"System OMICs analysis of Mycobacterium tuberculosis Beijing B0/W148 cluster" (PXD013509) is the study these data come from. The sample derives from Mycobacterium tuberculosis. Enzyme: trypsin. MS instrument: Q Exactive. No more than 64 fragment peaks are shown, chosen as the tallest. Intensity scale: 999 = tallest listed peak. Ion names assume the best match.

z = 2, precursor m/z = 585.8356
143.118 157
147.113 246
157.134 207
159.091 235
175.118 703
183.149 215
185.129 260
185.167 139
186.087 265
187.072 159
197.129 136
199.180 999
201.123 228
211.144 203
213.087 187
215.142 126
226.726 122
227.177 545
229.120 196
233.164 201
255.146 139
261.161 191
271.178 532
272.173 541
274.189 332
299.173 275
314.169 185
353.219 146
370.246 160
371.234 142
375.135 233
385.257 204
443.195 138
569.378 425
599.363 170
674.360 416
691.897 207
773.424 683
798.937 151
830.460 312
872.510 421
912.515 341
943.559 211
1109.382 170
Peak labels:
- y1 +R, 175.118
- y5, 674.360
- y6 +V, 773.424
- y7 +V, 872.510
- b3 +AGG, 186.087
- b4 +L, 299.173
- y2-NH3, 271.178
- imm W, 159.091
Candidates:
1. AGGLVVAEWIR	99%
Mods: none
Calculated monoisotopic mass: 1169.6557 Da
Error: +0.8 ppm
Bond coverage: 5 of 10
Organism: Mycobacterium tuberculosis
Observed mass: 1169.657 Da
Stretches of unproven order: A1-G3, A7-I10